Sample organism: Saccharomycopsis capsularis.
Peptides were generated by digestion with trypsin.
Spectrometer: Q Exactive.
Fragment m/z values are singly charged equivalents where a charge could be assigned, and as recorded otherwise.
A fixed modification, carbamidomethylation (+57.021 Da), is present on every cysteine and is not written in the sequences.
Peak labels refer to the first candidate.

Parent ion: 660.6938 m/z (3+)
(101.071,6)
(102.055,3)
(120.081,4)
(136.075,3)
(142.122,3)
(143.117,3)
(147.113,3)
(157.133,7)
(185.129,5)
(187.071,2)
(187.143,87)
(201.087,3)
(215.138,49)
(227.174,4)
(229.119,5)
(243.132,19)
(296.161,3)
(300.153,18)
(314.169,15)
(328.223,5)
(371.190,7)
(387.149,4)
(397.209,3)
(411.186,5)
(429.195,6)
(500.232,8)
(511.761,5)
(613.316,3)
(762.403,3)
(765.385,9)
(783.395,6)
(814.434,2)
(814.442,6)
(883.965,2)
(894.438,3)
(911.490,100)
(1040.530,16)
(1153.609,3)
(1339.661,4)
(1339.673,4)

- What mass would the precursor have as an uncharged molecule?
  Neutral mass = 3 × (m/z − 1.00728) = 1979.060 Da.

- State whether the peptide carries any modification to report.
  No reportable modification.

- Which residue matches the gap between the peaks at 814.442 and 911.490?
  The spacing of 97.048 matches proline (P), whose residue mass is 97.053.

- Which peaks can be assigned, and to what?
  147.113 -> y1; 814.442 -> y7; 911.490 -> y8; 1040.530 -> y9; 1153.609 -> y10; 1339.673 -> y12; 762.403 -> y14^2; 215.138 -> b2; 328.223 -> b3; 511.761 -> y9-H2O^2; 187.143 -> a2; 157.133 -> internal AI-CO; 185.129 -> internal AI; 187.071 -> internal DA; 201.087 -> internal EA; 227.174 -> internal LL; 229.119 -> internal ID; 243.132 -> internal LE; 296.161 -> internal PPT; 300.153 -> internal AID; 314.169 -> internal LEA; 371.190 -> internal AIDA; 429.195 -> internal EAID; 102.055 -> Imm-E

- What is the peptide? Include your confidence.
  TLLEAIDAIEPPTRPTDK
Estimated confidence: 99%

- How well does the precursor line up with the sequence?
  Error +1.0 ppm vs. calculated m/z 660.6931.